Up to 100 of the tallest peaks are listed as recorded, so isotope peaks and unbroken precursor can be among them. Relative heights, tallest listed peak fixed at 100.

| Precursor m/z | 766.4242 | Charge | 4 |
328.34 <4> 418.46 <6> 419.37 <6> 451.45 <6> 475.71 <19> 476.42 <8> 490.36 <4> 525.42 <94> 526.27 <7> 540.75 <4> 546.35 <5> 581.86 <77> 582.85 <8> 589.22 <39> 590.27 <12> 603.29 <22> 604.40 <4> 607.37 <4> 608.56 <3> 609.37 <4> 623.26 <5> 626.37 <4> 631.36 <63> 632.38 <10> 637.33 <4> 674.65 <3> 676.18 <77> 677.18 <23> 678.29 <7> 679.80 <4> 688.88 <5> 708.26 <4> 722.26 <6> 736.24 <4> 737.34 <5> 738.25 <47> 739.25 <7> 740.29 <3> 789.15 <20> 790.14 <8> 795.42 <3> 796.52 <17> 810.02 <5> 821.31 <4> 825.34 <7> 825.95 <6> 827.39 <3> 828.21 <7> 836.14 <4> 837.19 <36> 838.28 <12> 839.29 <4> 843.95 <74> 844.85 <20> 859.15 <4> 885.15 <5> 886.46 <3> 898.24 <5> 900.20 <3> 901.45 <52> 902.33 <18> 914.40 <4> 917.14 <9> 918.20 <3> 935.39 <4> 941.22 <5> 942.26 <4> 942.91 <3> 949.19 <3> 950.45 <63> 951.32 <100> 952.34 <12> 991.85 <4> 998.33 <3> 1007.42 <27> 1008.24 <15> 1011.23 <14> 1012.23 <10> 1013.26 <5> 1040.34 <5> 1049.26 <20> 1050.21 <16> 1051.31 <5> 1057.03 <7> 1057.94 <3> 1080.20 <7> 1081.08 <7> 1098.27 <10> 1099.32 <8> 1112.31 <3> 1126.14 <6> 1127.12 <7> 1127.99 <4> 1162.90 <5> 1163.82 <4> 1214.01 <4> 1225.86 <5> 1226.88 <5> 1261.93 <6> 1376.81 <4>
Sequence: (itraq8)-ANFAELVLVDPSPVLIYQISPSETR
How sure: 99%
Mods: an iTRAQ 8-plex tag on the N-terminus | Chemical formula: C133[13C]7H224N33[15N]O42 | Monoisotopic mass: 3061.6643 Da | Bond coverage: 13 of 24 | Measured neutral mass: 3061.668 Da | Stretches of unproven order: A1-F3, S12-Y17, P21-R25
Interpreted peaks: 475.71 b(6)^2; 525.42 b(7)^2; 581.86 b(8)^2; 589.22 y(5); 590.27 y(5) iso1; 631.36 b(9)^2; 637.33 b(3); 676.18 y(6); 677.18 y(6) iso1; 708.26 b(4); 789.15 y(7); 790.14 y(7) iso1; 795.42 y(14)^2; 837.19 b(5); 838.28 b(5) iso1; 843.95 y(15)^2; 901.45 y(16)^2; 917.14 y(8); 918.20 y(8) iso1; 950.45 b(6); 951.32 y(17)^2; 1007.42 y(18)^2; 1049.26 b(7); 1050.21 b(7) iso1; 1057.03 y(19)^2

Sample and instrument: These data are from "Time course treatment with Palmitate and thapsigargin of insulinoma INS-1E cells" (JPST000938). organism=Rattus rattus. Proteolytic enzyme: trypsin. The fragmentation method was CID, and the measurements were made on LTQ Orbitrap Velos. Fragment m/z values are accurate only to about 0.5.